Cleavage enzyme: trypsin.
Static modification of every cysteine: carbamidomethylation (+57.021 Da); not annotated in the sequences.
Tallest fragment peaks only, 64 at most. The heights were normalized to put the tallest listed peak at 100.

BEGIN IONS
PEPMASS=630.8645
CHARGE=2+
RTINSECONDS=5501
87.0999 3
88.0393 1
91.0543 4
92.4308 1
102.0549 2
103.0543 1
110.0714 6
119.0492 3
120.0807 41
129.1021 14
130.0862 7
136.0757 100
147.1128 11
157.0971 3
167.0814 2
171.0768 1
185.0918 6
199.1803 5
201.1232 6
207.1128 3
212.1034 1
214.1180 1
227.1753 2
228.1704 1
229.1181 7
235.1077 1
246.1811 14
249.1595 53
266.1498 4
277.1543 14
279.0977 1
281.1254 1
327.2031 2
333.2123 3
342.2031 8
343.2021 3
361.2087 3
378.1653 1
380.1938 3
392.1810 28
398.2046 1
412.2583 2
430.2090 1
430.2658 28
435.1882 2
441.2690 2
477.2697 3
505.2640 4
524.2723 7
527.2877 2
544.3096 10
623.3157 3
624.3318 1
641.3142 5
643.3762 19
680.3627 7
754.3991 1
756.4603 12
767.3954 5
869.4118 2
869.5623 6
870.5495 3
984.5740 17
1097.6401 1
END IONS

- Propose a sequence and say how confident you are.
  YLDLIVNPSVK [99%]

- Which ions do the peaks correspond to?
  immonium D: 88.0393
y1-H2O: 129.1021
y1-NH3: 130.0862
immonium Y: 136.0757
y1: 147.1128
int(PS-CO): 157.0971
int(PS-H2O): 167.0814
int(PS): 185.0918
int(LI-CO): 199.1803
int(LD-CO): 201.1232
int(NP): 212.1034
int(VN): 214.1180
int(LI): 227.1753
y2-H2O: 228.1704
int(LD): 229.1181
y2: 246.1811
a2: 249.1595
b2: 277.1543
int(IVN): 327.2031
y3: 333.2123
int(LDL): 342.2031
b3: 392.1810
int(VNPS): 398.2046
y4-H2O: 412.2583
y4: 430.2658
int(DLIV): 441.2690
a4: 477.2697
b4: 505.2640
y5: 544.3096
y6: 643.3762
y7: 756.4603
y9: 984.5740

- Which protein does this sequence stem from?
  Lysine--tRNA ligase (lysS, P56126, Helicobacter pylori), residues 160 to 170.

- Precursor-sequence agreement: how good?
  With a calculated m/z of 630.8635, the error comes to +1.5 ppm.

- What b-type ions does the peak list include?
  b2, b3 and b4.

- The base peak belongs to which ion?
  m/z 136.0757 = immonium Y; the immonium ion of tyrosine.